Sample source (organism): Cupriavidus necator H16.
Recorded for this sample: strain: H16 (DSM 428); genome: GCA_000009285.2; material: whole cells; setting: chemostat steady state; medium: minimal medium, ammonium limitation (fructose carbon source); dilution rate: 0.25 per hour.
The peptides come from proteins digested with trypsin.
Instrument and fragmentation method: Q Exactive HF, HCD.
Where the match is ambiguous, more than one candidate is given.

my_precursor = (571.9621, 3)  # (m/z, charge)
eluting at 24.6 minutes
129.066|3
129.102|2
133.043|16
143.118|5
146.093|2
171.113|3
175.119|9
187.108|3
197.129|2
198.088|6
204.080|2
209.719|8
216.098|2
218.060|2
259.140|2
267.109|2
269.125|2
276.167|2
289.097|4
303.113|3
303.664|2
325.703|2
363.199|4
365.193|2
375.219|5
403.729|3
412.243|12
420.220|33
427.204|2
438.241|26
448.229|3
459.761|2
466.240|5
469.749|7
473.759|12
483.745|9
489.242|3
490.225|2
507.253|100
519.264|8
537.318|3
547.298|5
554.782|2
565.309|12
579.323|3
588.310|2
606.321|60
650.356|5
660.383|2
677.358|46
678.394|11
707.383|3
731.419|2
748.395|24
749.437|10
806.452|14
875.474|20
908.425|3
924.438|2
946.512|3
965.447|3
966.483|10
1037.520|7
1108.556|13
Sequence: VGAHTVIAGC[+57.0215]AAVSGSTR [very strong]
PTMs: carbamidomethylation on C10
Molecular formula: C70H120N24O24S
Explained intensity: 79%
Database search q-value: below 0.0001
Organism: Cupriavidus necator
Residues whose order the peaks leave open: V1-H4
Peak identities:
- 507.253: y5
- 606.321: y6
- 677.358: y7
- 420.220: y4
- 748.395: y8
- 133.043: Imm-C(cam)
- 806.452: b9
- 1108.556: b12
- 565.309: b6
- 678.394: b7
- 749.437: b8
- 966.483: b10
- 483.745: b10(2+)
- 175.119: y1
- 519.264: b11(2+)
- 1037.520: b11
- 466.240: b5
- 547.298: b6-H2O
- 143.118: internal AV-CO
- 375.219: b8(2+)
- 363.199: y3
- 289.097: internal AGC[+57.0215]
- 187.108: internal VS
- 171.113: internal AV
- 537.318: a6
- 129.066: internal GA
- 489.242: y5-H2O
- 303.113: internal C[+57.0215]AA
- 965.447: y10
- 448.229: b5-H2O
- 403.729: b9(2+)
- 908.425: y9
- 660.383: b7-H2O
- 303.664: y6(2+)
- 490.225: y5-NH3
- 218.060: internal GC[+57.0215]
- 276.167: y2
- 554.782: b12(2+)
- 588.310: y6-H2O
- 365.193: b4
- 259.140: y2-NH3
- 731.419: b8-H2O
- 129.102: a2